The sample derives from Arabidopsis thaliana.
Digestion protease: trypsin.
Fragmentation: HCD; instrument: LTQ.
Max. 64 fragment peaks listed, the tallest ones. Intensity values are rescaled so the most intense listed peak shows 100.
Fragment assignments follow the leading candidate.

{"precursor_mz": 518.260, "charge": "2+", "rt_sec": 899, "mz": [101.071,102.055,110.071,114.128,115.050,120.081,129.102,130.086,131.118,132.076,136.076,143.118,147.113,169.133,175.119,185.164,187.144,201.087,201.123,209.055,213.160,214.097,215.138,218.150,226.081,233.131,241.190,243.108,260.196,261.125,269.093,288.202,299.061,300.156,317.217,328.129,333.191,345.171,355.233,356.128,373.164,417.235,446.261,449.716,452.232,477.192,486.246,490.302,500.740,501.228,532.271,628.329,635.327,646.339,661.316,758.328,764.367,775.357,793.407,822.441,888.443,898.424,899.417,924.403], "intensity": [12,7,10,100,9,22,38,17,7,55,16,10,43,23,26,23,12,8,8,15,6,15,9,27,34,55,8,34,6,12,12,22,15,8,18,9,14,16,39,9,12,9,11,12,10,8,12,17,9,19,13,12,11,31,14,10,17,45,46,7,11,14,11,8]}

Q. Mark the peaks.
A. 101.071 [immonium Q], 102.055 [immonium E], 120.081 [immonium F], 129.102 [y1-H2O], 130.086 [y1-NH3], 147.113 [y1], 201.123 [y2-NH3], 218.150 [y2], 226.081 [b2-NH3], 243.108 [b2], 300.156 [int(AEV)], 317.217 [y3], 446.261 [y4], 452.232 [y8-H2O++], 628.329 [y6-H2O], 646.339 [y6], 793.407 [y7]

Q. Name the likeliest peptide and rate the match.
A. {"NQFEAEVAK": "99%"}

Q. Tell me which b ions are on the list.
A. b2.

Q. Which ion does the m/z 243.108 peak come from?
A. You are looking at b2 at m/z 243.108, which corresponds to the first 2 residues (NQ), charge 1+.